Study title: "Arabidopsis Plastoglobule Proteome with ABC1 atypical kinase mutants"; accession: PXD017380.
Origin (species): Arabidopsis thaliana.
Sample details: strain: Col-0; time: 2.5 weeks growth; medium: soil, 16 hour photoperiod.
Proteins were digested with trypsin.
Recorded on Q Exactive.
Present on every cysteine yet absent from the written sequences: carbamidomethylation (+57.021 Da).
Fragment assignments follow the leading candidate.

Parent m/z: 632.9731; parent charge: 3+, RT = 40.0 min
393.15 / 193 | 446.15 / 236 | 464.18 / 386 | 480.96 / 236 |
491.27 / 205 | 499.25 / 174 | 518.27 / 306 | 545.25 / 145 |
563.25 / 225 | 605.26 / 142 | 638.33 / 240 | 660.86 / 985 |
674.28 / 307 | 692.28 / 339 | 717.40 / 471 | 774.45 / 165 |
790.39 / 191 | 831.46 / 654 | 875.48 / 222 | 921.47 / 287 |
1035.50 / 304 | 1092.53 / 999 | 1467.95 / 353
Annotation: y4 491.27 | y5 638.33 | y7 921.47 | y9 1035.50 | y10 1092.53 | b4 393.15 | b5 464.18 | b6 563.25 | b6-CH4SO 499.25 | b6-H2O 545.25 | b7-H2O 674.28
Putative peptide: SSM(ox)AAVEIGGGPWFGTWK - 90%
Modifications: oxidation on M3 | Molecular formula: C87H125N21O25S | Mass error: +5.2 ppm | Bonds covered: 8 of 17 | Observed mass: 1895.897 Da